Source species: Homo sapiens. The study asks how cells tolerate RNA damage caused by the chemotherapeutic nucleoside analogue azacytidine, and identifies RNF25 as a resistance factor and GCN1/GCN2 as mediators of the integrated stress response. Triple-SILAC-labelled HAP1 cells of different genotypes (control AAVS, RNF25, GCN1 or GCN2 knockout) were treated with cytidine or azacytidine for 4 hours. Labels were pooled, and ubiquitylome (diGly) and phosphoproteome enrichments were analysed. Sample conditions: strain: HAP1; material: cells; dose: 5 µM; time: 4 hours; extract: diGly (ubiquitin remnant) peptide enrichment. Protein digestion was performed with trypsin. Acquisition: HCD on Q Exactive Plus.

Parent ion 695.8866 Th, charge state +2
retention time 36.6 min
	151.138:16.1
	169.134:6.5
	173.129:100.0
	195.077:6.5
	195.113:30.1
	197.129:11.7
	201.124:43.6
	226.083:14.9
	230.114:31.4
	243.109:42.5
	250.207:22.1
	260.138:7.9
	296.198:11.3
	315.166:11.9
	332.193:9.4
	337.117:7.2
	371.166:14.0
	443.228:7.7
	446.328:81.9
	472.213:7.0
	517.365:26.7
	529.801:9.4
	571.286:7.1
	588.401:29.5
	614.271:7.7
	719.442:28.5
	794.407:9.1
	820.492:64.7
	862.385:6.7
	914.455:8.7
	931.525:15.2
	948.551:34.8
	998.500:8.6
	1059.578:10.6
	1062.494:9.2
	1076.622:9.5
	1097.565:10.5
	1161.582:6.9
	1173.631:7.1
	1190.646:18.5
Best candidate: TVNQQTMAAPVVK[Label:2H(4)], probability 99%
Mods: a SILAC label on K13; Calculated monoisotopic mass: 1389.7588 Da; Precursor mass error: -0.1 ppm; Bonds covered: 10 of 12; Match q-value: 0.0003; Protein: Protein PRRC2C (PRRC2C, Q9Y520)
Assigned peaks:
	151.138:16.1 = y1
	169.134:6.5 = internal-PV-CO
	173.129:100.0 = a2
	195.077:6.5 = n/a
	195.113:30.1 = n/a
	197.129:11.7 = internal-PV
	201.124:43.6 = b2
	226.083:14.9 = n/a
	230.114:31.4 = internal-QT
	243.109:42.5 = internal-NQ
	250.207:22.1 = y2
	260.138:7.9 = n/a
	296.198:11.3 = internal-PVV
	315.166:11.9 = b3
	332.193:9.4 = n/a
	337.117:7.2 = n/a
	371.166:14.0 = internal-NQQ
	443.228:7.7 = b4
	446.328:81.9 = y4
	472.213:7.0 = internal-NQQT
	517.365:26.7 = y5
	529.801:9.4 = y10-H2O²⁺
	571.286:7.1 = b5
	588.401:29.5 = y6
	614.271:7.7 = n/a
	719.442:28.5 = y7
	794.407:9.1 = n/a
	820.492:64.7 = y8
	862.385:6.7 = n/a
	914.455:8.7 = n/a
	931.525:15.2 = y9-NH3
	948.551:34.8 = y9
	998.500:8.6 = n/a
	1059.578:10.6 = y10-NH3
	1062.494:9.2 = n/a
	1076.622:9.5 = n/a
	1097.565:10.5 = n/a
	1161.582:6.9 = n/a
	1173.631:7.1 = y11-NH3
	1190.646:18.5 = y11